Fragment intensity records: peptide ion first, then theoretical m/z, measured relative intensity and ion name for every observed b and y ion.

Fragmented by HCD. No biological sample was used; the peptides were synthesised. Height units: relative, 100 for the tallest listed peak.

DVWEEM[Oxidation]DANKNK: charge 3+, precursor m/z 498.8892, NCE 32
[147.11, 31] y1;
[215.10, 64] b2;
[261.16, 43] y2;
[287.67, 6] y5^2+;
[345.18, 5] y6^2+;
[389.25, 14] y3;
[401.18, 7] b3;
[418.70, 12] y7^2+;
[483.22, 31] y8^2+;
[503.29, 21] y4;
[530.22, 8] b4;
[547.74, 56] y9^2+;
[574.33, 26] y5;
[640.78, 100] y10^2+;
[689.36, 23] y6;
[836.39, 18] y7;
[965.44, 33] y8;
[1094.48, 15] y9

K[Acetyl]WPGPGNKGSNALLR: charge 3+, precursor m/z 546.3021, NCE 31
[175.12, 2] y1;
[357.19, 8] b2;
[563.82, 17] y11^2+;
[592.33, 15] y12^2+;
[640.86, 100] y13^2+;
[673.40, 1] y6;
[730.42, 9] y7;
[733.90, 2] y14^2+;
[858.52, 3] y8;
[972.56, 1] y9;
[1029.58, 1] y10

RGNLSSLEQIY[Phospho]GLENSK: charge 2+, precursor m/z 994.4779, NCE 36
[147.11, 51] y1;
[234.14, 66] y2;
[348.19, 79] y3;
[441.26, 17] b4;
[477.23, 39] y4;
[528.29, 14] b5;
[549.80, 12] b10^2+;
[615.32, 12] b6;
[647.34, 37] y6;
[728.40, 34] b7;
[857.45, 81] b8;
[890.37, 18] y7;
[985.51, 100] b9;
[1098.59, 61] b10;
[1341.62, 28] b11;
[1398.64, 17] b12;
[1511.73, 12] b13

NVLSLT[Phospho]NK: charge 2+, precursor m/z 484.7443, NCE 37
[147.11, 35] y1;
[214.12, 100] b2;
[261.16, 74] y2;
[327.20, 22] b3;
[642.29, 21] y5;
[755.37, 23] y6

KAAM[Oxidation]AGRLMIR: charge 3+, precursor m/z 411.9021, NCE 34
[175.12, 77] y1;
[200.14, 3] b2;
[271.18, 6] b3;
[288.20, 13] y2;
[373.23, 6] y6^2+;
[408.75, 23] y7^2+;
[419.24, 10] y3;
[473.75, 6] b9^2+;
[482.26, 6] y8^2+;
[517.78, 48] y9^2+;
[532.33, 10] y4;
[553.30, 100] y10^2+

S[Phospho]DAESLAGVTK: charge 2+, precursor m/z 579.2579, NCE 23
[147.11, 13] y1;
[248.16, 34] y2;
[283.03, 11] b2;
[354.07, 26] b3;
[404.25, 29] y4;
[438.25, 7] y9^2+;
[475.29, 33] y5;
[483.11, 14] b4;
[588.37, 28] y6;
[675.40, 93] y7;
[804.45, 100] y8;
[875.48, 19] y9

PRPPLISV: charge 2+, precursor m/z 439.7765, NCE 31
[118.09, 21] y1;
[205.12, 64] y2;
[224.64, 4] b4^2+;
[254.16, 32] b2;
[281.18, 9] b5^2+;
[318.20, 1] y3;
[337.72, 3] b6^2+;
[351.21, 5] b3;
[381.24, 4] b7^2+;
[561.35, 100] b5;
[625.39, 10] y6;
[674.43, 57] b6;
[761.47, 12] b7;
[781.49, 2] y7